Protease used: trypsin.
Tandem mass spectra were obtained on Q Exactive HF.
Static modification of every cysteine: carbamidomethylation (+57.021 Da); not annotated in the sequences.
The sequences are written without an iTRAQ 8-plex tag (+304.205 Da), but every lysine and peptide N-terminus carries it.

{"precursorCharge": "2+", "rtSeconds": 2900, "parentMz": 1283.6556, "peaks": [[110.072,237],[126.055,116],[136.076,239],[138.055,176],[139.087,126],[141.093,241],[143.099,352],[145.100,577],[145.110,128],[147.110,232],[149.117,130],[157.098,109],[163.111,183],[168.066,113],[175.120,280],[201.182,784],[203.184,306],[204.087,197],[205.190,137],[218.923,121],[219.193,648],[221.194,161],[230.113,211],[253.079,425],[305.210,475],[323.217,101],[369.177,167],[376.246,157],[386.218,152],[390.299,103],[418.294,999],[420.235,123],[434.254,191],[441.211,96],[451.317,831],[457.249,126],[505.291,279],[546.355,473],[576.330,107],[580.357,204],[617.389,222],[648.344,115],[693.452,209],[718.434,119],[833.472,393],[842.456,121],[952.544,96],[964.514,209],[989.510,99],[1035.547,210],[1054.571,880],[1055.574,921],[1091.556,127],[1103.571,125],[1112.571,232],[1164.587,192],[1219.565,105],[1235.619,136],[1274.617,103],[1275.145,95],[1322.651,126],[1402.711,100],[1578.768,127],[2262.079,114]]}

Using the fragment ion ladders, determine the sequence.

For the precursor at m/z 1283.6556 in charge state 2+, the neutral mass is 2565.297 Da.

Here is the y series, read from the C-terminus and starting from water plus a proton (19.018):
y1 451.317: +432.299 = K(+304.21)
y2 580.357: +129.040 = E
y3 693.452: +113.095 = L/I
y5 952.544: +259.092 = a gap that fits C(+57.02) + V, or M + Q (order open)
y 1402.711: +450.167 = a gap that this step does not resolve
Remainder from the last y ion to MH+: 1163.59 = a gap that this step does not resolve

Series: b; read from: N-terminus; start: a proton (1.007):
b1 418.294: +417.287 = L/I with the terminal +304.21
b2 546.355: +128.061 = Q
b3 617.389: +71.034 = A
b4 718.434: +101.045 = T
b5 833.472: +115.038 = D
b6 964.514: +131.042 = M
b7 1035.547: +71.033 = A
b8 1164.587: +129.040 = E
b9 1235.619: +71.032 = A
b10 1322.651: +87.032 = S

Across the two ladders, b 1322.651 to the complement of y 952.544: 292.12 = a gap that fits E + Y (order open)

Partial sequence: LQATDMAEAS<gap 292.12><gap 259.092>LEK. L stands for leucine or isoleucine, which have the same mass.

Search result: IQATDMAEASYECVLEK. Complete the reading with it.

292.12: YE, 292.106 by calculation
259.092: C[Carbamidomethyl]V, 259.099 by calculation
Total: 2565.292 Da calculated, 2565.297 Da from the precursor.

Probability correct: 99%
What each peak is: 418.294 [b1], 451.317 [y1], 305.210 [tag ion], 546.355 [b2], 833.472 [b5], 136.076 [Imm-Y], 617.389 [b3], 1035.547 [b7], 693.452 [y3], 964.514 [b6], 580.357 [y2], 1164.587 [b8], 1235.619 [b9], 1322.651 [b10], 718.434 [b4], 390.299 [a1], 1402.711 [y9], 952.544 [y5], 1275.145 [precursor-NH3^2]